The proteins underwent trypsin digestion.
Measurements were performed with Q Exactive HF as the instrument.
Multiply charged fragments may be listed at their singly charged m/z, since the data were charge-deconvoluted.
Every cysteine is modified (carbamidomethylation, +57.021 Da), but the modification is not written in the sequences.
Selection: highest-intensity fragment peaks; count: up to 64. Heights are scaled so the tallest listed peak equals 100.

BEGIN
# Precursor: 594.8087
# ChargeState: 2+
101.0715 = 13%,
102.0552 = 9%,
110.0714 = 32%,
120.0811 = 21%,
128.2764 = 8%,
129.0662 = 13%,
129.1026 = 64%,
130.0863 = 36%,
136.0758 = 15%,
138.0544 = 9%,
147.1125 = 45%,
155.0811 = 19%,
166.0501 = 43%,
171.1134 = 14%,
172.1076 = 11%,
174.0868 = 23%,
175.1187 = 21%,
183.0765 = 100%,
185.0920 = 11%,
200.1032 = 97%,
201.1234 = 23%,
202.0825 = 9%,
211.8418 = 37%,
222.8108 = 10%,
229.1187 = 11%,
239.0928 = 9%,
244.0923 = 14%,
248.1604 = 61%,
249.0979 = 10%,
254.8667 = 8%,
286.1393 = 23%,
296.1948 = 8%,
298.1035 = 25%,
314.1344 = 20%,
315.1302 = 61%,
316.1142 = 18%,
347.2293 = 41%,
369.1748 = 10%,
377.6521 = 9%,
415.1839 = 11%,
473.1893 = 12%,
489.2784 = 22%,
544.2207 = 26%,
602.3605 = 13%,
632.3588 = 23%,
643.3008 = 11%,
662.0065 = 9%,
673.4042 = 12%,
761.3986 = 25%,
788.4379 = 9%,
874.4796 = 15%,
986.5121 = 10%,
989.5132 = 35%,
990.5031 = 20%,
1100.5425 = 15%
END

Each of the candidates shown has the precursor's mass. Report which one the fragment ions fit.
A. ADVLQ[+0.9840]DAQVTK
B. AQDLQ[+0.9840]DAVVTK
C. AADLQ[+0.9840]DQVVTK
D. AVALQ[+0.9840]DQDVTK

Best fit: B

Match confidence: 0.99
Peak assignments:
147.11,y(1)
248.16,y(2)
347.23,y(3)
632.36,y(6)
761.40,y(7)
874.48,y(8)
989.51,y(9)
200.10,b(2)
315.13,b(3)
129.10,y(1)-H2O
130.09,y(1)-NH3
1100.54,y(10)-NH3
183.08,b(2)-NH3
298.10,b(3)-NH3
172.11,a(2)
171.11,int. AV
201.12,int. VT
229.12,int. DL
244.09,int. QD
286.14,int. DAV
316.11,int. Q[+0.9840]DA
415.18,int. Q[+0.9840]DAV
473.19,int. DLQ[+0.9840]D
101.07,immonium Q